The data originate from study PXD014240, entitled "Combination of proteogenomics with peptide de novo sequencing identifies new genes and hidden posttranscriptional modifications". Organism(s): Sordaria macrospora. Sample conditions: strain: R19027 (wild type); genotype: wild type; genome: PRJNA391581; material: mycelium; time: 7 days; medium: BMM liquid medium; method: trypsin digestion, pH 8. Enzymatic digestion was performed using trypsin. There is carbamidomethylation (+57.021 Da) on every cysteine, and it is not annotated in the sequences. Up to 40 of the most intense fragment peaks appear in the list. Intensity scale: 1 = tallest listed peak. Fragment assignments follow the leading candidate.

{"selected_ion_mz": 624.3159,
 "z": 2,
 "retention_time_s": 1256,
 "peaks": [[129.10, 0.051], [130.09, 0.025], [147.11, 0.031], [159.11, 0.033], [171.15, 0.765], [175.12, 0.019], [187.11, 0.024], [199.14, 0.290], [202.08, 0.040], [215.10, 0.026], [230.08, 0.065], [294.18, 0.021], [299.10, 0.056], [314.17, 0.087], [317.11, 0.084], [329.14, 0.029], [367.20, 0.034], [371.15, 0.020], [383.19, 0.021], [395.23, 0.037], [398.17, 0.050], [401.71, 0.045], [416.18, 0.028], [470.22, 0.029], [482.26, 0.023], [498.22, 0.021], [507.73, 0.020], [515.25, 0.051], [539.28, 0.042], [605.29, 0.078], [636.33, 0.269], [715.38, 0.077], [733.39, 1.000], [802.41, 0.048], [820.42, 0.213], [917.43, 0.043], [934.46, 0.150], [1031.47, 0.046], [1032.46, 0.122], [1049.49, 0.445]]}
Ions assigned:
y1: 147.11
y2: 294.18
y3: 395.23
y4: 482.26
y5: 539.28
y6: 636.33
y7: 733.39
y7++: 367.20
y8: 820.42
y9: 934.46
y10: 1049.49
b2: 199.14
b3: 314.17
b5: 515.25
y1-H2O: 129.10
y1-NH3: 130.09
y7-H2O: 715.38
y8-H2O: 802.41
y8-H2O++: 401.71
y9-NH3: 917.43
y10-H2O: 1031.47
y10-NH3: 1032.46
b5-NH3: 498.22
a2: 171.15
int VD-CO: 187.11
int NS: 202.08
int VD: 215.10
int DN: 230.08
int DNS-H2O: 299.10
int DNS: 317.11
int VDN: 329.14
int VDNS: 416.18
Peptide candidates:
#1 VVDNSPPGSTFK (0.99)
Modifications: none | Formula: C55H86N14O19 | Monoisotopic mass: 1246.6194 Da | Precursor mass error: -1.7 ppm | Bond coverage: 10 of 11 | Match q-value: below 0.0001 | Taxon: Sordaria macrospora | Observed mass: 1246.617 Da